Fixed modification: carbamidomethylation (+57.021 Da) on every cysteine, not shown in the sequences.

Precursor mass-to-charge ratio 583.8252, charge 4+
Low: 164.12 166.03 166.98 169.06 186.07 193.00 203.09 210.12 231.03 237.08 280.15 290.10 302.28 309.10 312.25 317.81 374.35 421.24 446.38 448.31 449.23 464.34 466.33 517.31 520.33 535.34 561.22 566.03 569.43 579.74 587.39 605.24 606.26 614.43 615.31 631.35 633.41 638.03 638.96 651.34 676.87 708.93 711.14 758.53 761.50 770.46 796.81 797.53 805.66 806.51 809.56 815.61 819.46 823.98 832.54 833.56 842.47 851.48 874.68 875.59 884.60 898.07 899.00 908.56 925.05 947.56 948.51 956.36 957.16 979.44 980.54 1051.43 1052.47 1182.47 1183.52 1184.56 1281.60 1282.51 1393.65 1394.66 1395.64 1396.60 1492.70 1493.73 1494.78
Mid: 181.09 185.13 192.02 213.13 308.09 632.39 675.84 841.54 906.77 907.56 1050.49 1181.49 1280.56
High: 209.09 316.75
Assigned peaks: y1 = 185.13, y5 = 632.39, y5^2 = 316.75, y8 = 947.56, y13^2 = 770.46, y15^2 = 841.54, y16^2 = 906.77, y18^3 = 675.84, b2 = 209.09, b3 = 308.09, b4 = 421.24, y3-H2O = 446.38, y4-H2O = 517.31, y5-H2O = 614.43, b2-NH3 = 192.02, a2 = 181.09, y5-H2O iso1 = 615.31, y8 iso1 = 948.51
Shortlist:
1) AHVIVMAATNR[+10.0083]PNSIDPALR[+10.0083]R[+10.0083] (prob. 99%)
PTMs: a heavy SILAC label on R11, a heavy SILAC label on R20 and a heavy SILAC label on R21; Elemental formula: C80[13C]18H168N22[15N]12O28S; Intensity explained: 51%; Cleavages seen: 9 of 20; Protein: Transitional endoplasmic reticulum ATPase (VCP, P55072)

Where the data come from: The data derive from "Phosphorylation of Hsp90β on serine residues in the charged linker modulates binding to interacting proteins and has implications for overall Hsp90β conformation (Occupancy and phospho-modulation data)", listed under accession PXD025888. Source species: Homo sapiens. Tandem mass spectra were obtained on Orbitrap Fusion. MS2 resolution: low (0.5 m/z tolerance).